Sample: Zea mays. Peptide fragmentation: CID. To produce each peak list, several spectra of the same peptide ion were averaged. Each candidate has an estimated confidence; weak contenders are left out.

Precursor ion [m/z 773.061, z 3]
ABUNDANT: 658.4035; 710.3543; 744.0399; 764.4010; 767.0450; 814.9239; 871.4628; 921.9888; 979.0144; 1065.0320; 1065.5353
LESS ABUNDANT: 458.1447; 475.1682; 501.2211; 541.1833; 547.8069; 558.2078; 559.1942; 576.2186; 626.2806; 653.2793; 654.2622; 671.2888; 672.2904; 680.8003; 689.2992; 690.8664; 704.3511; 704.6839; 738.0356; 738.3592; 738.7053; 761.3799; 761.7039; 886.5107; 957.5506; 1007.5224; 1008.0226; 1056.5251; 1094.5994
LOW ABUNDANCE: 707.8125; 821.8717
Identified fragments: y(6) (658.40), y(8) (886.51), y(9) (957.55), y(10) (1094.60), y(10)++ (547.81), y(13)++ (690.87), y(14)++ (764.40), y(15)++ (814.92), y(16)++ (871.46), y(17)++ (921.99), y(18)++ (979.01), y(19)++ (1007.52), y(20)++ (1065.03), y(20)+++ (710.35), y(21)+++ (744.04), b(5) (475.17), b(6) (576.22), b(7) (689.30), b(13)++ (680.80), y(20)-NH3++ (1056.53), b(5)-NH3 (458.14), b(6)-H2O (558.21), b(6)-NH3 (559.19), b(7)-H2O (671.29), b(14)-NH3++ (707.81), precursor-H2O+++ (767.05), y(19)++ iso1 (1008.02), y(20)++ iso1 (1065.54)
Candidate: STN[+0.9840]GNTITFGTQHALDPLTTVK
Chance of being right: 98%
Mods: deamidation on N3
Elemental formula: C100H161N27O36
Monoisotopic mass: 2316.1598 Da
Cleavages seen: 13 of 21